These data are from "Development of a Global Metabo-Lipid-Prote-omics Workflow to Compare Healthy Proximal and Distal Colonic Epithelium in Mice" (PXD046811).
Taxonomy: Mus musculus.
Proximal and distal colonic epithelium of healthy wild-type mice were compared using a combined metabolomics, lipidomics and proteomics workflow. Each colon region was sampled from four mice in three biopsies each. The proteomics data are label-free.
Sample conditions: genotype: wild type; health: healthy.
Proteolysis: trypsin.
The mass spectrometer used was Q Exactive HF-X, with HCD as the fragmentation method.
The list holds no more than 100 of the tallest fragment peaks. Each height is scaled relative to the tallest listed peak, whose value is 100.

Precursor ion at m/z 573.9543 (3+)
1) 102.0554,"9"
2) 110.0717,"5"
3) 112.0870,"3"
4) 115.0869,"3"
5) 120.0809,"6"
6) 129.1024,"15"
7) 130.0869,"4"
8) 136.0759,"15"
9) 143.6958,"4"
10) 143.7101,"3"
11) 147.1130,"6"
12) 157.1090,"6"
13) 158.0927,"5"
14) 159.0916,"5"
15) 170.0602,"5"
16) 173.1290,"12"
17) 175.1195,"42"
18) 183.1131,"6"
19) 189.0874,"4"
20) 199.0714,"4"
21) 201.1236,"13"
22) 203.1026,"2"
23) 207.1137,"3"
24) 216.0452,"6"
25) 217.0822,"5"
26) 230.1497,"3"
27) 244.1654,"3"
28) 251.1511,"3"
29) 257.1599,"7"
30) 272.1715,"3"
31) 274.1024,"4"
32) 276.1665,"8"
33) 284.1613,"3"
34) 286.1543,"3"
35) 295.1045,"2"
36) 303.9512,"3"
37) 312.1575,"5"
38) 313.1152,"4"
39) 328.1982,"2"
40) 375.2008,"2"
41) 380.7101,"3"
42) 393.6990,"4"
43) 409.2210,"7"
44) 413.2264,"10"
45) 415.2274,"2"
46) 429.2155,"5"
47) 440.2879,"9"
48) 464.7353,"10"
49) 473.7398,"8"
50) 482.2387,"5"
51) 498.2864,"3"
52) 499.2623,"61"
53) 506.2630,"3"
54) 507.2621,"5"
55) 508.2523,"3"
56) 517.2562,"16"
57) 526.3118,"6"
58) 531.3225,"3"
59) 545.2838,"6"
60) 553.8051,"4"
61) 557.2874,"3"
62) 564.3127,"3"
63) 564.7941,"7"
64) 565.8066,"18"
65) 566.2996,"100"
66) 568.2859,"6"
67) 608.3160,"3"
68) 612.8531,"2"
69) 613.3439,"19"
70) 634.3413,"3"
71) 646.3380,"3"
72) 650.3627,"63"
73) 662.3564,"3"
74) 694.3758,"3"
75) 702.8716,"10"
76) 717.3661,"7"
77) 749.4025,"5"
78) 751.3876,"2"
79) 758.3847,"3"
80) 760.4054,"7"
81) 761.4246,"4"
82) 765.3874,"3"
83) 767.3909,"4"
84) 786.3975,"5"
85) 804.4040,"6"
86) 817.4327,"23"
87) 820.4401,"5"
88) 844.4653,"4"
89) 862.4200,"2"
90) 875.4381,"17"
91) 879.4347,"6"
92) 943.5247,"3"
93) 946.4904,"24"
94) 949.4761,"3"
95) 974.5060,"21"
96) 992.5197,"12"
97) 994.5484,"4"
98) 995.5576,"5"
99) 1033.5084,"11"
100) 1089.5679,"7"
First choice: HLQQTYEASMDKLR, 90%
Modifications: none
Molecular formula: C73H118N22O24S
Calculated mass: 1718.8410 Da
Precursor error: +0.0 ppm
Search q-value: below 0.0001
Protein match: Myocardial zonula adherens protein (Myzap, Q3UIJ9)
Protein positions: 194-207
Taxon: Mus musculus
Precursor neutral mass: 1718.841 Da
Order taken from the database: H1-L2, D11-L13
Identified fragments: 175.1195 (y1+); 136.0759 (immonium Y); 102.0554 (immonium E); 257.1599 (y4-H2O++); 568.2859 (prec-NH3+++); 157.1090 (y1-H2O+); 749.4025 (y6+); 820.4401 (y7+); 110.0717 (immonium H); 507.2621 (b4+); 158.0927 (y1-NH3+); 112.0870 (immonium R-NH3); 251.1511 (b2+); 949.4761 (y8+); 608.3160 (b5+); 531.3225 (y4+); 662.3564 (y5+); 375.2008 (y6++)
Probable co-eluting peptide: RLNDFASAVR [z=2] - 499.2623 (b4+); 650.3627 (y6+); 717.3661 (b6+); 765.3874 (y7+); 804.4040 (b7+); 875.4381 (b8+); 879.4347 (y8+); 974.5060 (b9+); 992.5197 (y9+)